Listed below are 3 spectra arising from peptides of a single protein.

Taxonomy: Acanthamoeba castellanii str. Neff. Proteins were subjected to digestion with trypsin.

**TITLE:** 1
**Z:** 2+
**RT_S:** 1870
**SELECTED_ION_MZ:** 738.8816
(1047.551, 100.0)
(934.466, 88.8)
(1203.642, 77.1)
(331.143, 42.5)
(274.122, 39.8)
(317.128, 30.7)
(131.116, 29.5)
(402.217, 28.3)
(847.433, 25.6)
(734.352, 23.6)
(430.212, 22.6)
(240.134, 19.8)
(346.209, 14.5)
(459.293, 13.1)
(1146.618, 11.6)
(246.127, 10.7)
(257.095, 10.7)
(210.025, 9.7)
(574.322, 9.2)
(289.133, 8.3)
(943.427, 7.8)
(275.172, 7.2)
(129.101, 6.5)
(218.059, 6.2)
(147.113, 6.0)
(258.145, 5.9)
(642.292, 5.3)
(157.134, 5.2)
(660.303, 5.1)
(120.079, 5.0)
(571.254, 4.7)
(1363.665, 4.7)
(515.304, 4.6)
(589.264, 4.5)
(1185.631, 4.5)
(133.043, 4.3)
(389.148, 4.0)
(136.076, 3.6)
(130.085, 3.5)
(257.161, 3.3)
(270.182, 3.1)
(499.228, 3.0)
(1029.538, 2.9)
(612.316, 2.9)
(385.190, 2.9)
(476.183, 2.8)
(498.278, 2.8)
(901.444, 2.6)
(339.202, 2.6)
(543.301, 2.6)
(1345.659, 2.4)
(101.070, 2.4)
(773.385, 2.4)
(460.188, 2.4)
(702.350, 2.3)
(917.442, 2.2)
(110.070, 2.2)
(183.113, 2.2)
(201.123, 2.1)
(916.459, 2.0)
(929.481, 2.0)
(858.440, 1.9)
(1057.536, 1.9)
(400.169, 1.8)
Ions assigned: 147.113 [y1+ +K], 275.172 [y2+ +Q], 346.209 [y3+ +A], 459.293 [y4+ +L], 574.322 [y5+ +D], 734.352 [y6+ +C(cam)], 847.433 [y7+ +L], 934.466 [y8+ +S], 1047.551 [y9+ +L], 1146.618 [y10+ +V], 1203.642 [y11+ +G], 1363.665 [y12+ +C(cam)], 274.122 [b2+ +LC(cam)], 331.143 [b3+ +G], 430.212 [b4+ +V], 543.301 [b5+ +L], 129.101 [y1-H2O+], 130.085 [y1-NH3+], 257.161 [y2-H2O+], 258.145 [y2-NH3+], 916.459 [y8-H2O+], 917.442 [y8-NH3+], 1029.538 [y9-H2O+], 1185.631 [y11-H2O+], 1345.659 [y12-H2O+], 612.316 [b6-H2O+], 246.127 [a2+], 402.217 [a4+], 515.304 [a5+], 183.113 [internal LS-H2O], 201.123 [internal LS], 218.059 [internal C(cam)G], 270.182 [internal GVL], 317.128 [internal C(cam)GV], 389.148 [internal LC(cam)D], 460.188 [internal C(cam)DLA], 476.183 [internal SLC(cam)D], 101.070 [imm Q], 133.043 [imm C(cam)]
First choice: LC(cam)GVLSLC(cam)DLAQK [confident, 99%]

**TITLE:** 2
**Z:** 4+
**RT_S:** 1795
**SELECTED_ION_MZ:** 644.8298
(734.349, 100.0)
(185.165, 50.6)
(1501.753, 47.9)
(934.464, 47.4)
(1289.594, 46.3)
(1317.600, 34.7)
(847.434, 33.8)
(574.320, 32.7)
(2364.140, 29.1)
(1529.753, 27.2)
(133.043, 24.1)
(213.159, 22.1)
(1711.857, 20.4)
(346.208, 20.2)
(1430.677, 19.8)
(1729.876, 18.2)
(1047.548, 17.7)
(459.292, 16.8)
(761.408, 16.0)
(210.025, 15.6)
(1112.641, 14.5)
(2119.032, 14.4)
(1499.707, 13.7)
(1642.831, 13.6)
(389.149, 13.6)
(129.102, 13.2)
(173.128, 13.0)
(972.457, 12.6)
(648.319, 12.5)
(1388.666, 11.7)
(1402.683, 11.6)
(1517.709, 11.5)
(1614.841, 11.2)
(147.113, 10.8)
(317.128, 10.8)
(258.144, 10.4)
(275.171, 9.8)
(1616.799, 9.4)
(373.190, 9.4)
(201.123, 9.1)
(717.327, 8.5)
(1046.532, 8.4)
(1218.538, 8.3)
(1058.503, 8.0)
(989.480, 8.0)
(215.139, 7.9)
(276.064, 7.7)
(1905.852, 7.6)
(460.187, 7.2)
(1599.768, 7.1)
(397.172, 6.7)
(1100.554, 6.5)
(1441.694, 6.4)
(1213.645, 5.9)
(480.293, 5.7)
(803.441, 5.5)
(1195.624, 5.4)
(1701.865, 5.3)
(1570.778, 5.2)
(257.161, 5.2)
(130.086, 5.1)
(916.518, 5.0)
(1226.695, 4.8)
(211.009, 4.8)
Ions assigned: 147.113 [y1+ +K], 275.171 [y2+ +Q], 346.208 [y3+ +A], 459.292 [y4+ +L], 574.320 [y5+ +D], 734.349 [y6+ +C(cam)], 847.434 [y7+ +L], 934.464 [y8+ +S], 1047.548 [y9+ +L], 2364.140 [y20+], 213.159 [b2+ +LV], 373.190 [b3+ +C(cam)], 972.457 [b8+], 1100.554 [b9+ +K], 1213.645 [b10+ +L], 1430.677 [b12+ +C(cam)G], 1529.753 [b13+ +V], 1642.831 [b14+ +L], 1729.876 [b15+ +S], 129.102 [y1-H2O+], 130.086 [y1-NH3+], 257.161 [y2-H2O+], 258.144 [y2-NH3+], 717.327 [y6-NH3+], 1701.865 [y15-H2O+], 1195.624 [b10-H2O+], 1711.857 [b15-H2O+], 185.165 [a2+], 1402.683 [a12+], 1501.753 [a13+], 1614.841 [a14+], 173.128 [internal LS-CO], 201.123 [internal LS], 276.064 [internal C(cam)D], 317.128 [internal C(cam)GV], 389.149 [internal LC(cam)D], 460.187 [internal C(cam)DLA], 133.043 [imm C(cam)]
First choice: LVC(cam)VDRNDKLC(cam)GVLSLC(cam)DLAQK [confident, 99%]

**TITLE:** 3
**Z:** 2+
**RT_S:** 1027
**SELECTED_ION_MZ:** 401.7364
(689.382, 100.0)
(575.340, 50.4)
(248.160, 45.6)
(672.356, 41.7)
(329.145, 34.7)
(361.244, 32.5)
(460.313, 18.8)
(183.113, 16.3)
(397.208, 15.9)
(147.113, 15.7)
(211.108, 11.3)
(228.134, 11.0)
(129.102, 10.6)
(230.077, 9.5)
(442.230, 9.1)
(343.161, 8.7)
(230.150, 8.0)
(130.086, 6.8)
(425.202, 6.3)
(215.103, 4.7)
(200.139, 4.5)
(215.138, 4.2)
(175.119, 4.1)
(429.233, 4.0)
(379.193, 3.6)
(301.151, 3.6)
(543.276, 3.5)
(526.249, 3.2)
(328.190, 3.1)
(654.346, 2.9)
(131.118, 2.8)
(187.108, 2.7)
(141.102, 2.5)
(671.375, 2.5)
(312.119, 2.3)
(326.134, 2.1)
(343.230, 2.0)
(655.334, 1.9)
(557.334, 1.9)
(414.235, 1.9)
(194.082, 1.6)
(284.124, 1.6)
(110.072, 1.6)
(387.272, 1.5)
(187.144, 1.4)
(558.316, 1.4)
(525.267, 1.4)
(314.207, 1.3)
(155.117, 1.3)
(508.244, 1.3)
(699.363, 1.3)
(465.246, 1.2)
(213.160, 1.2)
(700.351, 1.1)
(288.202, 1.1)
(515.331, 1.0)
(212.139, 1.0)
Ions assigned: 147.113 [y1+ +K], 248.160 [y2+ +T], 361.244 [y3+ +I], 460.313 [y4+ +V], 575.340 [y5+ +D], 689.382 [y6+ +N], 228.134 [b2+ +LN], 343.161 [b3+ +D], 442.230 [b4+ +V], 129.102 [y1-H2O+], 130.086 [y1-NH3+], 230.150 [y2-H2O+], 343.230 [y3-H2O+], 557.334 [y5-H2O+], 558.316 [y5-NH3+], 671.375 [y6-H2O+], 672.356 [y6-NH3+], 211.108 [b2-NH3+], 326.134 [b3-NH3+], 425.202 [b4-NH3+], 200.139 [a2+], 414.235 [a4+], 187.108 [internal DV-CO], 187.144 [internal IT-CO], 213.160 [internal VI], 215.103 [internal DV], 215.138 [internal IT], 230.077 [internal ND], 314.207 [internal VIT], 329.145 [internal NDV], 429.233 [internal DVIT]
First choice: LNDVITK [confident, 99%]

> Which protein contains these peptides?
CBS domain containing protein (ACA1_246090, L8GMN2).

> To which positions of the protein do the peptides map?
LNDVITK (7-13), LVCVDRNDKLCGVLSLCDLAQK (105-126), LCGVLSLCDLAQK (114-126).

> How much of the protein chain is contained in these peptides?
They account for 29 of the protein's 149 residues (19%).